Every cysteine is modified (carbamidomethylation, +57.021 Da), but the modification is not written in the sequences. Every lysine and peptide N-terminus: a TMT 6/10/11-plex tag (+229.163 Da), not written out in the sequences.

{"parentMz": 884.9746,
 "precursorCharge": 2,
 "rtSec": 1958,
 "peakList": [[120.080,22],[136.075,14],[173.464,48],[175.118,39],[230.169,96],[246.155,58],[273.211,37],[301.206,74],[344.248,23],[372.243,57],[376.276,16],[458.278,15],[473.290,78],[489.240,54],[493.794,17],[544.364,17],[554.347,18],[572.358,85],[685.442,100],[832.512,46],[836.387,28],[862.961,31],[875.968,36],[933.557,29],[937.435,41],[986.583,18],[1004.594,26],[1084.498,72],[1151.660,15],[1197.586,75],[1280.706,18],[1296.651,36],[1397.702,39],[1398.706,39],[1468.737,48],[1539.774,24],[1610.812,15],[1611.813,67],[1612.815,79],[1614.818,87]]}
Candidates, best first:
1) AATVLFTAFEGGEAR: secure
PTMs: only the fixed ones
Formula: C77[13C]4H126N19[15N]O24
Calculated mass: 1767.9358 Da
Cleavages seen: 12 of 14
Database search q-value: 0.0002
Protein: Nucleoporin NUP56 (NUP56, G0S8I1)
Protein positions: 482-496
Species: Chaetomium thermophilum
Precursor neutral mass: 1767.935 Da
Labelled peaks: 120.080 (imm. F), 175.118 (y1), 230.169 (intact tag), 246.155 (y2), 273.211 (a1), 301.206 (b1), 344.248 (a2), 372.243 (b2), 473.290 (b3), 489.240 (y5), 544.364 (a4), 554.347 (b4-H2O), 572.358 (b4), 685.442 (b5), 832.512 (b6), 836.387 (y8), 875.968 (prec-H2O^2+), 933.557 (b7), 937.435 (y9), 986.583 (b8-H2O), 1004.594 (b8), 1084.498 (y10), 1151.660 (b9), 1197.586 (y11), 1280.706 (b10), 1296.651 (y12), 1397.702 (y13), 1398.706 (y13 M+1), 1468.737 (y14)

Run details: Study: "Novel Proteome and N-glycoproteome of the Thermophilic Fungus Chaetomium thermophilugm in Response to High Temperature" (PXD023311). The sample was taken from Thermochaetoides thermophila. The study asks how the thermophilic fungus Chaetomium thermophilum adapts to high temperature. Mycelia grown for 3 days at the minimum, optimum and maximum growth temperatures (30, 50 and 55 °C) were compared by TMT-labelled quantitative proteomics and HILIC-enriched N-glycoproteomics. The sample: strain: CGMCC 3.17990; material: mycelium; medium: CCM medium; time: 3 days growth; temperature: 30, 50 and 55 °C mixed in one TMT set; fraction: 10. Cleavage enzyme: trypsin. How were the spectra acquired? On Q Exactive Plus, using HCD.